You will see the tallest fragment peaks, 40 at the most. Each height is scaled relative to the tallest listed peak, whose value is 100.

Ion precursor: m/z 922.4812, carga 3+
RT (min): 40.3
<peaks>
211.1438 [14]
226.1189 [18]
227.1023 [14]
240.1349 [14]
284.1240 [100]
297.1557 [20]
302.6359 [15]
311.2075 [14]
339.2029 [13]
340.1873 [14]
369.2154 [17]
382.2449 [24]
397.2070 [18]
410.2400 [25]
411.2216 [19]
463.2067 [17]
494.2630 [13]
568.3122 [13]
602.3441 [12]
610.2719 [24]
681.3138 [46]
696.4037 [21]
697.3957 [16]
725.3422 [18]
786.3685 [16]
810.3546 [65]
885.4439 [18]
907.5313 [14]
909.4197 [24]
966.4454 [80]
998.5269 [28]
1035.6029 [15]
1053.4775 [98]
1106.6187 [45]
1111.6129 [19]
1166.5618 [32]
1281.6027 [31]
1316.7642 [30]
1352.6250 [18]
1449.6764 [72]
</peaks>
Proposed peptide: APAGISAKPELAPLPADLSGVEAFC(cam)QR
Certainty: near certain
Molecular formula: C122H197N33O38S
Calculated mass: 2764.4218 Da
Mass error: -0.0 ppm
Bond coverage: 17 of 26
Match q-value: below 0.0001
Source protein: Microtubule associated protein 1A (EmuJ_000733000, A0A068Y5F7)
Organism: Echinococcus multilocularis
Peak identities:
463.2067,y3
610.2719,y4
681.3138,y5
810.3546,y6
909.4197,y7
966.4454,y8
1053.4775,y9
1166.5618,y10
1352.6250,y12
1449.6764,y13
725.3422,y13++
240.1349,b3
297.1557,b4
410.2400,b5
568.3122,b7
696.4037,b8
1106.6187,b12
602.3441,b13++
1316.7642,b14
382.2449,a5
211.1438,int PL
226.1189,int PAG
227.1023,int PE
284.1240,int PAD
339.2029,int PAGI
340.1873,int PEL
397.2070,int LPAD
411.2216,int PELA
494.2630,int PLPAD

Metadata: Sample organism: Echinococcus multilocularis. Experimental condition: material: metacestode vesicle tissue; method: nanoLC C18, Q Exactive, data-dependent label-free. The proteins had been digested by trypsin. The fragments were produced by HCD.